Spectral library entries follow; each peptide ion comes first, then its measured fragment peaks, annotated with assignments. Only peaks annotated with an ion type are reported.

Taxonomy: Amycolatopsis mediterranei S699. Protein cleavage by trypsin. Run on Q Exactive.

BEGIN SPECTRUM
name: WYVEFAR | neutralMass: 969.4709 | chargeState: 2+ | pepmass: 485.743
mass 72.081, ab 18, label immonium V
mass 120.081, ab 4, label immonium F
mass 136.075, ab 3, label immonium Y
mass 159.091, ab 58, label immonium W
mass 175.118, ab 18, label y1
mass 246.156, ab 4, label y2
mass 322.154, ab 42, label a2
mass 350.148, ab 12, label b2
mass 376.197, ab 6, label y3-NH3
mass 393.221, ab 23, label y3
mass 504.255, ab 10, label y4-H2O
mass 522.266, ab 34, label y4
mass 621.333, ab 100, label y5
mass 784.396, ab 58, label y6
END SPECTRUM
Estimated probability: 99%

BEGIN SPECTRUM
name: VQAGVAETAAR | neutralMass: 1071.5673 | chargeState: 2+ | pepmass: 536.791
mass 84.045, ab 1, label immonium E-H2O
mass 101.071, ab 3, label immonium Q
mass 175.119, ab 8, label y1
mass 200.104, ab 4, label int. QA
mass 200.139, ab 4, label a2
mass 211.107, ab 20, label b2-NH3
mass 228.134, ab 57, label b2
mass 246.156, ab 2, label y2
mass 299.171, ab 9, label b3
mass 317.194, ab 2, label y3
mass 338.182, ab 1, label b4-H2O
mass 339.166, ab 7, label b4-NH3
mass 356.193, ab 5, label b4
mass 418.240, ab 11, label y4
mass 478.250, ab 12, label y10-H2O^2+
mass 547.282, ab 9, label y5
mass 618.319, ab 40, label y6
mass 717.389, ab 7, label y7
mass 774.410, ab 35, label y8
mass 845.446, ab 100, label y9
mass 956.477, ab 9, label y10-NH3
mass 973.498, ab 1, label y10
END SPECTRUM
Estimated probability: 99%